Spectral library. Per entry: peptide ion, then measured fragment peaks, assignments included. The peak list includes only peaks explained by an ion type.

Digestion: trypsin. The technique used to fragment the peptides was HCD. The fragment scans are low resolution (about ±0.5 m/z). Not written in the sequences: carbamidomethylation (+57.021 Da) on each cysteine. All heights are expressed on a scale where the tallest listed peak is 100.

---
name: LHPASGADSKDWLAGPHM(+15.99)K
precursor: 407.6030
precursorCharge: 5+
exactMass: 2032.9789
MZ: [110.2, 159.2, 216.2, 251.1, 294.1, 328.9, 419.2, 429.5, 431.2, 528.2, 545.2, 563.3, 585.2, 643.4, 656.3, 657.3]
RelativeIntensity: [23, 17, 18, 100, 26, 46, 28, 34, 20, 21, 18, 29, 37, 12, 54, 18]
assignment: ["imm H", "imm W", "y3++", "b2", "y2", "y6++", "b4", "y11+++", "y3", "y4", "b6-H2O", "b6", "y5", "y11++", "y6", "y6 isotope"]
Probability: 0.99